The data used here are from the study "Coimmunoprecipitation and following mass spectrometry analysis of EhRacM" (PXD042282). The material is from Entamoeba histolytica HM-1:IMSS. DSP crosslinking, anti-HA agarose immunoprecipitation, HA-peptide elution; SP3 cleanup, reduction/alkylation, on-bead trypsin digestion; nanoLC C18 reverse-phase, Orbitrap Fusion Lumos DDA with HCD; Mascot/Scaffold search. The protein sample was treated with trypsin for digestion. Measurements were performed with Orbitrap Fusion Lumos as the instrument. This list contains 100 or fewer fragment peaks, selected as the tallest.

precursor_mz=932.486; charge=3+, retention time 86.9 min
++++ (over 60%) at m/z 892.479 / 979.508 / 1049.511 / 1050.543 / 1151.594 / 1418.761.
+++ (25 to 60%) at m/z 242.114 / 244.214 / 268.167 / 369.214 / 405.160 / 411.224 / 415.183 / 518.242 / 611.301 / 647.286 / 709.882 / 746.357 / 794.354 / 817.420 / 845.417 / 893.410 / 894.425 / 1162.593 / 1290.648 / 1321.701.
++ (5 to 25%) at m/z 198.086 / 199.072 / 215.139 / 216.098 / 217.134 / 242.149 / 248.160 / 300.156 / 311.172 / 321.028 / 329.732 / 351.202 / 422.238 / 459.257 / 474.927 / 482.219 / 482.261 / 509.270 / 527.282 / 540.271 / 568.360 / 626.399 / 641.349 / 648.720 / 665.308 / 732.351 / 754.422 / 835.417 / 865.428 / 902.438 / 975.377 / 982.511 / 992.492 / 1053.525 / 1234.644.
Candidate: FPC(+57.02)FIEVVGIQSPGLTASPAIAEYTK (prob. 0.98)
Formula: C129H199N29O38S; Calculated monoisotopic mass: 2794.4252 Da; Matched intensity: 73%; Cleavages seen: 18 of 25; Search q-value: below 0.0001; Protein match: NAD(FAD)-dependent dehydrogenase, putative (EHI_099700, C4M6H3); Organism: Entamoeba histolytica; Residues the ladder does not order: F1-C3, F4-I5, G14-L15, P19-I21, T25-K26
Assignments:
248.160 → y2 +TK
411.224 → y3 +Y
540.271 → y4 +E
611.301 → y5 +A
892.479 → y8 +PAI
979.508 → y9 +S
1050.543 → y10 +A
1151.594 → y11 +T
1321.701 → y13 +GL
1418.761 → y14 +P
709.882 → y14++
817.420 → y16++ +QS
405.160 → b3 +FPC(+57.02)
665.308 → b5 +FI
794.354 → b6 +E
893.410 → b7 +V
992.492 → b8 +V
1049.511 → b9 +G
1162.593 → b10 +I
1290.648 → b11 +Q
217.134 → a2
865.428 → a7
198.086 → int(QS-H2O)
215.139 → int(LT)
216.098 → int(QS)
242.114 → int(SPG)
242.149 → int(IQ)
268.167 → int(PGL)
369.214 → int(PGLT)
482.261 → int(PAIAE)
518.242 → int(PC(+57.02)FI)
527.282 → int(PGLTAS)
647.286 → int(PC(+57.02)FIE)
746.357 → int(PC(+57.02)FIEV)
Further peaks fit a co-eluting peptide: DALDILLEYENIKPTN (2+), giving b3 300.156, b4 415.183, y4 459.257, b6 641.349